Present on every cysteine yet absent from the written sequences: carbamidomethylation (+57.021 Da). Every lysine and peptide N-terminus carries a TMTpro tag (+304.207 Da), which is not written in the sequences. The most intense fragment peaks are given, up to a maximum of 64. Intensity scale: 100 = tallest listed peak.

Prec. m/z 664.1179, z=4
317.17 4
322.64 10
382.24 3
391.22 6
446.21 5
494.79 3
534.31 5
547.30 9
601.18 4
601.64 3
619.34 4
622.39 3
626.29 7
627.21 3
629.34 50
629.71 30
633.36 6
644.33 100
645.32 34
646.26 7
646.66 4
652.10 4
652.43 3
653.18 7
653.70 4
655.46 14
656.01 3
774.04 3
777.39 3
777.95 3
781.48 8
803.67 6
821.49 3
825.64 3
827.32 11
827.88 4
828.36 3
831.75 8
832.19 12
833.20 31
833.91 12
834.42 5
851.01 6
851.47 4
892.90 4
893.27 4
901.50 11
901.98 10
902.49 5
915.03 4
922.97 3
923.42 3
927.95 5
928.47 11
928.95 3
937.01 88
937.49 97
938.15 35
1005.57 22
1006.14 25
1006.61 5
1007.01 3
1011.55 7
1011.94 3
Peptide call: QTVQNLNVRPVFTAHPTEAAR
Posterior probability: 99%
Modified residues: only the fixed ones; Mass error: +0.2 ppm; Explained intensity: 46%; Bond coverage: 11 of 20; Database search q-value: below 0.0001; Protein match: Phosphoenolpyruvate carboxylase (ppc, A0A291Q9V6); Location: 129-149; Species: Streptomyces formicae; Neutral mass: 2652.442 Da
What each peak is: {"317.17": "y3", "446.21": "y4", "547.30": "y5", "644.33": "y6", "322.64": "y6^2+", "781.48": "y7", "833.20": "y15^2+", "534.31": "b2", "633.36": "b3", "851.01": "b12^2+", "901.50": "b13^2+", "937.49": "b14^2+", "1005.57": "b15^2+", "827.32": "b20^3+", "928.47": "b14-H2O^2+ or b14-NH3^2+", "645.32": "y6 13C"}

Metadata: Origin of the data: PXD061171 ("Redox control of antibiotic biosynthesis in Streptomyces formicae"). This sample is of Streptomyces formicae origin. The sample: material: whole-cell biomass; medium: SFM agar; time: 5 days growth. Proteins were cut into peptides with trypsin. Spectra were recorded on Orbitrap Eclipse using CID fragmentation. The fragment scans are low resolution (about ±0.5 m/z).